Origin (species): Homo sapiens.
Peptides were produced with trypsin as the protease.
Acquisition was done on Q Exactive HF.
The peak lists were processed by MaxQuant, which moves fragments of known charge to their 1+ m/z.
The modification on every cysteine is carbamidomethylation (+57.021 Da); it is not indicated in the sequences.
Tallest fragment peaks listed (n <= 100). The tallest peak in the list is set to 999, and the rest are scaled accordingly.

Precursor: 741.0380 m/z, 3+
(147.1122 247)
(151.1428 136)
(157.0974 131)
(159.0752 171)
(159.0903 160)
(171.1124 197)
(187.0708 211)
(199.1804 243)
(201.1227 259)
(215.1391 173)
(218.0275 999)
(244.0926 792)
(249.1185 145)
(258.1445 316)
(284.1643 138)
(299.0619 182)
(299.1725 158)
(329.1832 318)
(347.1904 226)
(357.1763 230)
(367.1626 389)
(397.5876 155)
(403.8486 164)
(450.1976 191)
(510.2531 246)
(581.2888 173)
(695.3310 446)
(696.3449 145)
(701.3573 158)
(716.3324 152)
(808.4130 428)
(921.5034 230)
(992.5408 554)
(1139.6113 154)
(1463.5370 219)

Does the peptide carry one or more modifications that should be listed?
No.

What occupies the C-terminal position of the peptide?
Lysine, K.

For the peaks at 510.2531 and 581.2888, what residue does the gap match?
A residue mass of 71.0371, that of alanine (A), matches the observed gap of 71.0357.

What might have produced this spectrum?
DAGIEPGPDTYLALLNAYAEK (0.99)

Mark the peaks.
y1: 147.1122
y3: 347.1904
y4: 510.2531
y5: 581.2888
y6: 695.3310
y7: 808.4130
y8: 921.5034
y9: 992.5408
b2: 187.0708
b3: 244.0926
b4: 357.1763
y2-H2O: 258.1445
y3-H2O: 329.1832
a2: 159.0752
internal GI: 171.1124
internal LNA: 299.1725
internal PGPD: 367.1626